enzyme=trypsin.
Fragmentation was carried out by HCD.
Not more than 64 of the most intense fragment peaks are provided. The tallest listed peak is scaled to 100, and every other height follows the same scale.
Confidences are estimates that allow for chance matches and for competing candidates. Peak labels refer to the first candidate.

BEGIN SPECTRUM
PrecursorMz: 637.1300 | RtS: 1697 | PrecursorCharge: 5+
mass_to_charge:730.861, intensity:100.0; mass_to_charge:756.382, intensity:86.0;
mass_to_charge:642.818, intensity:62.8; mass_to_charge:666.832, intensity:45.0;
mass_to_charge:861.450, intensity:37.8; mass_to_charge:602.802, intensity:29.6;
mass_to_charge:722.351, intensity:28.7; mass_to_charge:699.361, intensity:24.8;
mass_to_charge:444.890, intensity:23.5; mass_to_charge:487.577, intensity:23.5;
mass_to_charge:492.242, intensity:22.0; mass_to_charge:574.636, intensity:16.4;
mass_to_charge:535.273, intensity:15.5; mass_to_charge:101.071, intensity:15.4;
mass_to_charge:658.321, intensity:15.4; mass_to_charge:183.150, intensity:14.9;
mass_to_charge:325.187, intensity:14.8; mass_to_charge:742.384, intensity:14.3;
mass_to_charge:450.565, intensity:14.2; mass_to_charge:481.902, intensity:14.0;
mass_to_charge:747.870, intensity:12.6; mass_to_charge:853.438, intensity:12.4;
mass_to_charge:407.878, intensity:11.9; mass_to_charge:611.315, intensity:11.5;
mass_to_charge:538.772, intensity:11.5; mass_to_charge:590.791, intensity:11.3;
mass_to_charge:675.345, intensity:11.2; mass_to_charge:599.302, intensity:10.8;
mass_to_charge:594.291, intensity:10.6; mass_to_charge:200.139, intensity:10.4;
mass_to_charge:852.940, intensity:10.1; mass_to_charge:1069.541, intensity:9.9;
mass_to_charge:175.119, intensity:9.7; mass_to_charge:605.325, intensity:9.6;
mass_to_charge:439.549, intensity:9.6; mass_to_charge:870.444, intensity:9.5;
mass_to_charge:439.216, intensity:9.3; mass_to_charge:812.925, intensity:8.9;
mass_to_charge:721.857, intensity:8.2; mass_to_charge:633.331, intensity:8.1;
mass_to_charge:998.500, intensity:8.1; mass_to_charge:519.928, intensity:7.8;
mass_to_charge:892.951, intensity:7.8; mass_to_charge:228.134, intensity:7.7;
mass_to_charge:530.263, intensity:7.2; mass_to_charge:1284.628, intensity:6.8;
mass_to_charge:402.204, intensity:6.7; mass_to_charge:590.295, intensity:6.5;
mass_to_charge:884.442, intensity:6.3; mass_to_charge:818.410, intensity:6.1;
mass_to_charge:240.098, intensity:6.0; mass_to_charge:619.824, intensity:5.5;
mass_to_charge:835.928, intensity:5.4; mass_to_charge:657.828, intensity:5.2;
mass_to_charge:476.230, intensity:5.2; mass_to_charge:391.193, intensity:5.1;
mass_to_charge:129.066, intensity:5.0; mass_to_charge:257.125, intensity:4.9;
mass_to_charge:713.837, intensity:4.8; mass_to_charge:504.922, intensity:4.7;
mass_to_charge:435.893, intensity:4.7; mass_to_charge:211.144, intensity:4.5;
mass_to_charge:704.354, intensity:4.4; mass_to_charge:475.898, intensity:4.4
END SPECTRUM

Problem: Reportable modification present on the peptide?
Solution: No, there is none to report.

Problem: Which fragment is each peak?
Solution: 175.119 [y1] | 391.193 [y3] | 492.242 [y4] | 605.325 [y5] | 742.384 [y6] | 870.444 [y7] | 998.500 [y8] | 1069.541 [y9] | 535.273 [y9^2+] | 599.302 [y10^2+] | 1284.628 [y11] | 642.818 [y11^2+] | 699.361 [y12^2+] | 756.382 [y13^2+] | 812.925 [y14^2+] | 861.450 [y15^2+] | 574.636 [y15^3+] | 257.125 [b2] | 538.772 [b9^2+] | 602.802 [b10^2+] | 402.204 [b10^3+] | 666.832 [b11^2+] | 444.890 [b11^3+] | 730.861 [b12^2+] | 487.577 [b12^3+] | 519.928 [b13^3+] | 835.928 [b14^2+] | 892.951 [b15^2+] | 633.331 [b16^3+] | 590.295 [y10-18^2+] | 590.791 [y10-17^2+] | 747.870 [y13-17^2+] | 852.940 [y15-17^2+] | 240.098 [b2-17] | 530.263 [b9-17^2+] | 594.291 [b10-17^2+] | 657.828 [b11-18^2+] | 658.321 [b11-17^2+] | 721.857 [b12-18^2+] | 722.351 [b12-17^2+] | 884.442 [b15-17^2+] | 101.071 [a1] | 183.150 [int PL-28] | 200.139 [int LN-28] | 211.144 [int PL] | 228.134 [int LN] | 325.187 [int PLN] | 853.438 [y15-17^2+ M+1]

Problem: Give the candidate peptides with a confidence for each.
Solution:
- QQRPGPHFQQQQPLNLSQAQQHITTDR (99%)

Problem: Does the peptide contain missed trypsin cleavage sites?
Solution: Zero missed sites.

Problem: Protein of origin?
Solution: Homeodomain-interacting protein kinase 2 (HIPK2, Q9H2X6), residues 1025 to 1051.

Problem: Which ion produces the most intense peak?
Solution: It is b12^2+ at m/z 730.861: the first 12 residues (QQRPGPHFQQQQ), charge 2+.